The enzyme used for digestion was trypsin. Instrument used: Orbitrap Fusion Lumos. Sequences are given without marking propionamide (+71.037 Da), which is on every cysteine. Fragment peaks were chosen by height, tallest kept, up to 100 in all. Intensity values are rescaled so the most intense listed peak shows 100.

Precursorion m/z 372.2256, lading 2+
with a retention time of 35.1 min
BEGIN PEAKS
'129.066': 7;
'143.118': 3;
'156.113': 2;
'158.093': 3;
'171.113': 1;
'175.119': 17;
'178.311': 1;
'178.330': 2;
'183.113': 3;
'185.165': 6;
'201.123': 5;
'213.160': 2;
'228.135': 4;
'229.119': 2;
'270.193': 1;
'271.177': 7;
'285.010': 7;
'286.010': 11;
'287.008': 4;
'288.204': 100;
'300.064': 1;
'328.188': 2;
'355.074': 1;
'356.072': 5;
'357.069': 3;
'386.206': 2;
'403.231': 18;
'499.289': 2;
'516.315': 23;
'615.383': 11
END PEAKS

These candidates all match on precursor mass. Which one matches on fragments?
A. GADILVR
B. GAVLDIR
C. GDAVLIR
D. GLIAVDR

Best fit: B
The b and y ion matches total 3 for A, 7 for B, 2 for C and 2 for D.

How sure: 99%
Identified fragments: 175.119 y1, 288.204 y2, 403.231 y3, 516.315 y4, 615.383 y5, 129.066 b2, 228.135 b3, 158.093 y1-NH3, 270.193 y2-H2O, 271.177 y2-NH3, 386.206 y3-NH3, 499.289 y4-NH3, 143.118 int(AV-CO), 171.113 int(AV), 185.165 int(VL-CO), 201.123 int(LD-CO), 213.160 int(VL), 229.119 int(LD), 328.188 int(VLD)